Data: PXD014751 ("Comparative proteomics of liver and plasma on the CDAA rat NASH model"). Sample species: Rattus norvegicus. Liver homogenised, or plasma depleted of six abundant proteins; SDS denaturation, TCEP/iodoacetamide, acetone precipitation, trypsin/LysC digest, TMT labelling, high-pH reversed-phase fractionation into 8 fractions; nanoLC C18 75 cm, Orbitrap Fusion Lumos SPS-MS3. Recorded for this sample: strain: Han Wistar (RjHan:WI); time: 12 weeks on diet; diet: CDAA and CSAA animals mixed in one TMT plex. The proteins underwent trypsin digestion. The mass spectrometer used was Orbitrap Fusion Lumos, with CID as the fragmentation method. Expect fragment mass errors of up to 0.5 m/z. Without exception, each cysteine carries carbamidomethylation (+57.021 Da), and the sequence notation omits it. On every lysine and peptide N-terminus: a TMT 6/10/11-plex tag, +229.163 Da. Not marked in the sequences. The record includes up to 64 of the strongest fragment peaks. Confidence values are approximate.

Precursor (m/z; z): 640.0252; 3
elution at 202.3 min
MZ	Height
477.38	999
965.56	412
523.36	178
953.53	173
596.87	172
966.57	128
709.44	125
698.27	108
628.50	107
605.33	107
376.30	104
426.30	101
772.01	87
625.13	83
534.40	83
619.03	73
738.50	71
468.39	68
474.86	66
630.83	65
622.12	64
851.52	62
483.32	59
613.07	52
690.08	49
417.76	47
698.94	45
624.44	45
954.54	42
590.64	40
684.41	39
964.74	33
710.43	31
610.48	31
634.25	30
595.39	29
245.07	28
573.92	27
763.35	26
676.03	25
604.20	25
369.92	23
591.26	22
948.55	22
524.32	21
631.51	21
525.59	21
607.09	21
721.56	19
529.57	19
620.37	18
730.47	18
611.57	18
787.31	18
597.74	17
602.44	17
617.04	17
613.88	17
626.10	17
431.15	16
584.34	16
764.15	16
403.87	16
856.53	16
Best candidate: SPPLNLNPM(+15.99)WFK
Match probability: 99%
Formula: C85[13C]8H142N18[15N]2O21S
Calculated monoisotopic mass: 1917.0588 Da
Share of listed intensity explained: 63%
Stretches of unproven order: S1-L4, P8-M9
Peak annotations: y_1 at 376.30 | b_6^2 at 426.30 | y_5^2 at 477.38 | y_2 at 523.36 | y_2+i at 524.32 | y_6^2 at 534.40 | b_9^2 at 605.33 | b_4 at 624.44 | b_10^2 at 698.27 | y_3 at 709.44 | b_5 at 738.50 | b_11^2 at 772.01 | b_6 at 851.52 | b_7-NH3 at 948.55 | y_5 at 953.53 | y_5+i at 954.54 | b_7 at 965.56 | b_7+i at 966.57